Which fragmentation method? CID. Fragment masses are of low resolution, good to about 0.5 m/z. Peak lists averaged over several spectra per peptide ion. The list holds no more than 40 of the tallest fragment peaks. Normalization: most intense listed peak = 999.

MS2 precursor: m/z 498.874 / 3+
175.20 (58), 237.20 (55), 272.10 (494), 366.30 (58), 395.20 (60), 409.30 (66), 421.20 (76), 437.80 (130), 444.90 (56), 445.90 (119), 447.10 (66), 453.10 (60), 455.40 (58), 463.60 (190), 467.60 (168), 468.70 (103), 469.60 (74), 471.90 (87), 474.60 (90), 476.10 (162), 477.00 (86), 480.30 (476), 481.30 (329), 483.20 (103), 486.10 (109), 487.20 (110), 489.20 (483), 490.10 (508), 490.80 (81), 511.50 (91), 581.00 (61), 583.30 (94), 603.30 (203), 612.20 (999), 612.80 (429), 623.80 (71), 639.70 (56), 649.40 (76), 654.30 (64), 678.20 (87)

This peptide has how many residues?
The peptide has 12 residues.

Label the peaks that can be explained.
{"y(1)": 175.20, "y(2)": 272.10, "b(6)^2": 409.30, "y(7)^2": 421.20, "b(7)^2": 437.80, "b(8)^2": 511.50, "b(10)-H2O^2 or y(5)-H2O": 603.30, "b(10)^2": 612.20, "b(5)": 654.30, "y(6)": 678.20}

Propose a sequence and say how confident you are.
HHSEYYGM(ox)SDPR (confidence 0.99)

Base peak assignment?
m/z 612.20 represents b(10)^2, namely the first 10 residues (HHSEYYGMSD), charge 2+.

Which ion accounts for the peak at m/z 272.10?
That's y(2) at m/z 272.10, in other words the last 2 residues (PR), charge 1+.

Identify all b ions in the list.
b5, b6, b7, b8 and b10.